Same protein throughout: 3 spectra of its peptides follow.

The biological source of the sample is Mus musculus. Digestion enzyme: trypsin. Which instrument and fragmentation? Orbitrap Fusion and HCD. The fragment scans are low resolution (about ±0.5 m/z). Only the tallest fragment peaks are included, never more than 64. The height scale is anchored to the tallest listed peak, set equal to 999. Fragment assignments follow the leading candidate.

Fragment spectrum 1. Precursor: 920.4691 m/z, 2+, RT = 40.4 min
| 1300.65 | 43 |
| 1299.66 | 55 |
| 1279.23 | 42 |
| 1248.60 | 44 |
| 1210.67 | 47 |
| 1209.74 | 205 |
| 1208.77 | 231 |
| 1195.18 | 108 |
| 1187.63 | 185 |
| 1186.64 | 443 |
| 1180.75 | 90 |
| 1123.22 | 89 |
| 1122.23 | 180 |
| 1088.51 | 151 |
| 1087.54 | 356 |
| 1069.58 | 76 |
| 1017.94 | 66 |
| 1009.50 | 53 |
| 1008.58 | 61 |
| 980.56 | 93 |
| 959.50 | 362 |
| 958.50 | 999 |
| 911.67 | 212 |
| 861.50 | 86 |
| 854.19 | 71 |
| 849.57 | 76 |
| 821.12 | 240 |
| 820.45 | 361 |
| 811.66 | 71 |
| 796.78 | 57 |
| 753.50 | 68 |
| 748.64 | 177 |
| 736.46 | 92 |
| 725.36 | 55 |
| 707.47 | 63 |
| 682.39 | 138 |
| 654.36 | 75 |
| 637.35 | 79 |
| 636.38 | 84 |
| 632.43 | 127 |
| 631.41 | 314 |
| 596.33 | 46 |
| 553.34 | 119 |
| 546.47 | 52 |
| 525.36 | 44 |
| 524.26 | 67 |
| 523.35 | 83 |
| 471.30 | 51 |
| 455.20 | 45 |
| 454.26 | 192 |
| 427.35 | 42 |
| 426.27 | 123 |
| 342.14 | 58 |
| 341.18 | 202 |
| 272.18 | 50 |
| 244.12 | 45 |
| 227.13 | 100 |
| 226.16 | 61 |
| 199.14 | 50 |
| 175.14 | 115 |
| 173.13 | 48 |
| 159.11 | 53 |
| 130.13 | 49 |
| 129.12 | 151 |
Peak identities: 175.14 -> y1 +R, 546.47 -> y5, 861.50 -> y8 +PMS, 958.50 -> y9 +P, 1087.54 -> y10 +E, 1186.64 -> y11 +V, 1299.66 -> y12 +I, 707.47 -> y13++ +N, 820.45 -> y15++ +PE, 654.36 -> b6, 753.50 -> b7 +V, 272.18 -> y2-H2O, 471.30 -> y4-H2O, 1069.58 -> y10-H2O, 523.35 -> b5-H2O, 636.38 -> b6-H2O, 736.46 -> b7-NH3, 173.13 -> a2, 725.36 -> a7, 911.67 -> precursor-H2O++, 959.50 -> y9 isotope, 1088.51 -> y10 isotope, 1187.63 -> y11 isotope, 1300.65 -> y12 isotope
Peptide: SLPENIVEPPMSGKADR
How sure: confident, 99%

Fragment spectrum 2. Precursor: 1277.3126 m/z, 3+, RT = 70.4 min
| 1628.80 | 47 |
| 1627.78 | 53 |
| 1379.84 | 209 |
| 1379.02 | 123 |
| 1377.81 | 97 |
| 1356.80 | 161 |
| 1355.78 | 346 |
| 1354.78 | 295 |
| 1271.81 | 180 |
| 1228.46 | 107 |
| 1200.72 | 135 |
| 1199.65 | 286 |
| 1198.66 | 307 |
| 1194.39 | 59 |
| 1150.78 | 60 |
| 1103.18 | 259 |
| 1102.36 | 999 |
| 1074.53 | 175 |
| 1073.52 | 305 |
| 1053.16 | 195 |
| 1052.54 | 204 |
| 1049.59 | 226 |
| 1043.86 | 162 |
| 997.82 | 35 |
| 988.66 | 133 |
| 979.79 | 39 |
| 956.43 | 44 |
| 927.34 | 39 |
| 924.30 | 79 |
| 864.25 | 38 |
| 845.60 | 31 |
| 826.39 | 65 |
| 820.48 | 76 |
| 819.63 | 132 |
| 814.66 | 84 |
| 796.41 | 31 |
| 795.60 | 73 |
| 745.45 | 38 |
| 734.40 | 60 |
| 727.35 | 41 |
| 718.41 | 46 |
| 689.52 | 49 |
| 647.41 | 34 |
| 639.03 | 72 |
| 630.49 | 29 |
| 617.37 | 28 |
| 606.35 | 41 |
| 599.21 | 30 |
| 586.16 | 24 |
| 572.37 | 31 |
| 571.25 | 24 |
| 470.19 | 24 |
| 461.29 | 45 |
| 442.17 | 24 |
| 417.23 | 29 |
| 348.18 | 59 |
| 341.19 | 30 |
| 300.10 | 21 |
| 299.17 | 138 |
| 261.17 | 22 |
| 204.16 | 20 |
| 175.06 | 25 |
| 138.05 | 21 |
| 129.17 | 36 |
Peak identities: 204.16 -> y2 +GK, 261.17 -> y3 +G, 348.18 -> y4 +S, 461.29 -> y5 +L, 647.41 -> y7 +GE, 718.41 -> y8 +A, 1073.52 -> y11 +PEE, 1627.78 -> y17, 814.66 -> y17++, 864.25 -> y18++ +V, 299.17 -> b3 +AAR, 606.35 -> b6 +PPL, 734.40 -> b7 +Q, 1049.59 -> b9 +WE, 639.03 -> b11++ +KV, 1377.81 -> b12 +T, 689.52 -> b12++, 795.60 -> b14++ +PD, 988.66 -> b17++ +QEE, 1052.54 -> b18++ +Q, 1102.36 -> b19++ +V, 1150.78 -> b20++ +P, 1194.39 -> b21++ +S, 1379.02 -> b25++, 129.17 -> y1-H2O, 572.37 -> y6-H2O, 1074.53 -> y11 isotope, 1628.80 -> y17 isotope
Peptide: AARPPLQWEKVTPDQEEQVPSISGLPEEAGELSGGK
How sure: confident, 99%

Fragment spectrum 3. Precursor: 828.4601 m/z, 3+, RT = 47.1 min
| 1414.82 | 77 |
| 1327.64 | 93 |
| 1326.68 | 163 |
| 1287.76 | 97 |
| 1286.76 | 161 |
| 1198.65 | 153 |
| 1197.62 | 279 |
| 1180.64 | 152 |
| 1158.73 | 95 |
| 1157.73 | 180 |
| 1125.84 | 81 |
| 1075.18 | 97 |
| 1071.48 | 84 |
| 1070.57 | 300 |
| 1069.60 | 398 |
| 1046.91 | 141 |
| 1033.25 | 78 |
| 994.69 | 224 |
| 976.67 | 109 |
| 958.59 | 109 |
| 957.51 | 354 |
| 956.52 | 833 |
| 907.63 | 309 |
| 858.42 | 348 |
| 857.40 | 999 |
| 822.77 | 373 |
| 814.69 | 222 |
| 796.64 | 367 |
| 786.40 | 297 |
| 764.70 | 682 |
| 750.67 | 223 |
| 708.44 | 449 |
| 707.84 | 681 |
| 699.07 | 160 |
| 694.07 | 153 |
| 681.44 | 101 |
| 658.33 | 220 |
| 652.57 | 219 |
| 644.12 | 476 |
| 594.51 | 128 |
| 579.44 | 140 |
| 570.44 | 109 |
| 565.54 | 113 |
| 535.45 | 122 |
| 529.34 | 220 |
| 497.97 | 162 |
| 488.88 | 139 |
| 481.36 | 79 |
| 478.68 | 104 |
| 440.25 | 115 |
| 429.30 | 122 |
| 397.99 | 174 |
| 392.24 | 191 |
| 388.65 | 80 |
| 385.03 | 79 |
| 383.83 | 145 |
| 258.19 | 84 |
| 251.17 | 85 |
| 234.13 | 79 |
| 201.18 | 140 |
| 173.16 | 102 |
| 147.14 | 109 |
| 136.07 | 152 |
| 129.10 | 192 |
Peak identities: 147.14 -> y1 +K, 234.13 -> y2 +S, 392.24 -> y4 +GT, 529.34 -> y5 +H, 658.33 -> y6 +E, 786.40 -> y7 +Q, 857.40 -> y8 +A, 429.30 -> y8++, 956.52 -> y9 +V, 478.68 -> y9++, 1069.60 -> y10 +L, 535.45 -> y10++, 1197.62 -> y11 +Q, 1326.68 -> y12 +E, 481.36 -> b4, 594.51 -> b5 +L, 681.44 -> b6 +S, 397.99 -> b7++ +L, 907.63 -> b8 +L, 994.69 -> b9 +S, 497.97 -> b9++, 1157.73 -> b10 +Y, 579.44 -> b10++, 1286.76 -> b11 +E, 644.12 -> b11++, 1414.82 -> b12 +Q, 707.84 -> b12++, 764.70 -> b13++ +L, 652.57 -> b17+++, 1046.91 -> b18++ +H, 1075.18 -> b19++ +G, 1125.84 -> b20++ +T, 1180.64 -> y11-NH3, 976.67 -> b9-H2O, 699.07 -> b12-H2O++, 129.10 -> a1 or y1-H2O, 822.77 -> precursor-H2O+++, 136.07 -> immonium Y, 858.42 -> y8 isotope, 957.51 -> y9 isotope, 1070.57 -> y10 isotope, 1158.73 -> b10 isotope, 1198.65 -> y11 isotope, 1287.76 -> b11 isotope, 1327.64 -> y12 isotope
Peptide: RKPVLSLLSYEQLVAQEHGTSK
How sure: confident, 99%

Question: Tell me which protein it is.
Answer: Pleckstrin homology domain-containing family G member 3 (Plekhg3, Q4VAC9).

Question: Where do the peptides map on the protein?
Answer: AARPPLQWEKVTPDQEEQVPSISGLPEEAGELSGGK (1062-1097), RKPVLSLLSYEQLVAQEHGTSK (1100-1121), SLPENIVEPPMSGKADR (1201-1217).

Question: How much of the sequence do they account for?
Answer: 75 of 1341 amino acid residues (6%).